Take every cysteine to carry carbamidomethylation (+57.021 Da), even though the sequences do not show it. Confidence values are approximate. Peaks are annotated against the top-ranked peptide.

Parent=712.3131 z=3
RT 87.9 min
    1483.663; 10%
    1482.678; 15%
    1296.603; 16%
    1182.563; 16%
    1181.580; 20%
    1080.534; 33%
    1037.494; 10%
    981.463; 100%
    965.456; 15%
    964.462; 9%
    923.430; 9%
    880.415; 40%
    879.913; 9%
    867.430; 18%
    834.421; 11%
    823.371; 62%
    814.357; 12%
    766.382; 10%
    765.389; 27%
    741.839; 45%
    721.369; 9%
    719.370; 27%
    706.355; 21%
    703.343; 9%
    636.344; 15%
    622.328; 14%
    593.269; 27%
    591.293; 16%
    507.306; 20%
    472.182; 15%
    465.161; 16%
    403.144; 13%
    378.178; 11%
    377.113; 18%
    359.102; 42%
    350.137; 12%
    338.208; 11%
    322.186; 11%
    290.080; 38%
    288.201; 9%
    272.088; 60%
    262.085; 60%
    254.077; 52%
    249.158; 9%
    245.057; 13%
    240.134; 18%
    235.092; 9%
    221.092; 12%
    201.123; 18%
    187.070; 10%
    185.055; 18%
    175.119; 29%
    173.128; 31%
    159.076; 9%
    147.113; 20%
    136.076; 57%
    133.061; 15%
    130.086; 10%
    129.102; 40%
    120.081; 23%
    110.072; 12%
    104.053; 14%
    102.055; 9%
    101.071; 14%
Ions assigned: none made
Assignment: unidentified
Measured neutral mass: 2133.917 Da

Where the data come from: The biological material was derived from Mus musculus. Protease: trypsin.